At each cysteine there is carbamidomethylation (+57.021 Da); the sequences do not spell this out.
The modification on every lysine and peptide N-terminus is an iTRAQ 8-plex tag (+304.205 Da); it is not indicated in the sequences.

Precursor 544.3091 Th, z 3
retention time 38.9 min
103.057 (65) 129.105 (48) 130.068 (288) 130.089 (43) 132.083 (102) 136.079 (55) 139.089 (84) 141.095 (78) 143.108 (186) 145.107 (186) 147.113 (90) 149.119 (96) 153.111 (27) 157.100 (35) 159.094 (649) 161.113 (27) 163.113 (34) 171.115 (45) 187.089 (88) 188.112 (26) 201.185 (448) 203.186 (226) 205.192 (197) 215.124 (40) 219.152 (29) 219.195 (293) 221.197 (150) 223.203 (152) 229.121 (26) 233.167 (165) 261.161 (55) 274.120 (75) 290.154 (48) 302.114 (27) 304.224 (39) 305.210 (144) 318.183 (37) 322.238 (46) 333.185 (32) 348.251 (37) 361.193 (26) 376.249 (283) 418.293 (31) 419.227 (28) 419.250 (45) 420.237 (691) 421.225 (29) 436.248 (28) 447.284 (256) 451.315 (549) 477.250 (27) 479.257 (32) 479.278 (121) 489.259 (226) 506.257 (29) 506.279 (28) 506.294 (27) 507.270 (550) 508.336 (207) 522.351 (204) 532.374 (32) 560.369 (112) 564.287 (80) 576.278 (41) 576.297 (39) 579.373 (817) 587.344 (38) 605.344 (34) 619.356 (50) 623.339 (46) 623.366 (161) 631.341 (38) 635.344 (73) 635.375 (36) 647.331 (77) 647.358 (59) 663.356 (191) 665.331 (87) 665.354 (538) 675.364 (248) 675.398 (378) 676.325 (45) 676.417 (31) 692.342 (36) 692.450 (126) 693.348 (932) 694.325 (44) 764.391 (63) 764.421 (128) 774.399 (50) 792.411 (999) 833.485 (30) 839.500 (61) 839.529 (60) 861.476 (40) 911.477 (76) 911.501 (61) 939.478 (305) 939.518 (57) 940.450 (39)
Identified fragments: 159.09 = imm W, 305.21 = whole tag, 420.24 = b1, 451.32 = y1, 479.28 = a2, 489.26 = b2-H2O, 507.27 = b2, 522.35 = y2, 579.37 = y3, 665.35 = a3, 692.45 = y4, 693.35 = b3, 764.42 = a4, 774.40 = b4-H2O, 792.41 = b4, 839.53 = y5, 939.48 = b5
Proposed sequence: DSWVFLGAK
How sure: 90%
PTMs: only the fixed ones; Chemical formula: C63[13C]14H119N17[15N]2O19; Calculated monoisotopic mass: 1629.9340 Da; Protein: FAM3 metabolism regulating signaling molecule D (FAM3D, A0ABI7YVJ8); Residues: 259-267; Species: Felis catus; Neutral mass: 1629.905 Da; Order not fixed by the main ion series: none

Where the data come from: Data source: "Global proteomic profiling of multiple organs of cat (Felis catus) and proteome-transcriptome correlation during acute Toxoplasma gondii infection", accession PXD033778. The specimen is from Felis catus. Sample conditions: time: 7 days post-infection. Enzyme: trypsin. The peptides were measured on TripleTOF 5600.